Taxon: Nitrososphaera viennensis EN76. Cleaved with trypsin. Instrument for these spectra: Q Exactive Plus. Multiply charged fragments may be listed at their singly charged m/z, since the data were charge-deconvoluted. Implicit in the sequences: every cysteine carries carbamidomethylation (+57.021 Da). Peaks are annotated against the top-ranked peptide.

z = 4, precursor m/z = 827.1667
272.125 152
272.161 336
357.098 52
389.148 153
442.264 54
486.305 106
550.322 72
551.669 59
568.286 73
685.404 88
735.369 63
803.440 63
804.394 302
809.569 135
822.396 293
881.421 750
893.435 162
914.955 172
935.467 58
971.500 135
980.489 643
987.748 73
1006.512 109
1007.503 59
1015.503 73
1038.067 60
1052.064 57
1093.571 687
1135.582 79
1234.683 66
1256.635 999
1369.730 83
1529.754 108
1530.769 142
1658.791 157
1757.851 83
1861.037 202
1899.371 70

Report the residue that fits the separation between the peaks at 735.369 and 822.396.
The gap equals 87.027 and corresponds to serine (S), which has a residue mass of 87.032.

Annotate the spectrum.
m/z 1256.635: y11
m/z 881.421: y8
m/z 1093.571: y10
m/z 980.489: y9
m/z 272.161: int(SLA)
m/z 804.394: b7-H2O
m/z 822.396: b7
m/z 914.955: y16++
m/z 1658.791: y14
m/z 389.148: int(VEC)
m/z 272.125: int(AEA)
m/z 1530.769: b15-H2O
m/z 971.500: y17++
m/z 1006.512: b9
m/z 1529.754: y13
m/z 1369.730: y12
m/z 1757.851: y15
m/z 1135.582: b10
m/z 568.286: b10++
m/z 550.322: y5
m/z 735.369: b6
m/z 935.467: b8

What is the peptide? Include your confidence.
SYKQDISLAEAASLAVECIYLVSEDKSSTK
Assignment confidence: very strong, 99%

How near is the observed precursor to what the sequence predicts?
Referenced to the computed m/z of 827.1669, the error is -0.2 ppm.

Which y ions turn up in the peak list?
y5, y8, y9, y10, y11, y12, y13, y14, y15, y16 and y17.

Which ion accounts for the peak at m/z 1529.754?
The peak at m/z 1529.754 is y13: the last 13 residues (CIYLVSEDKSSTK), charge 1+.

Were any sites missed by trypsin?
2 altogether: after K3 and K26.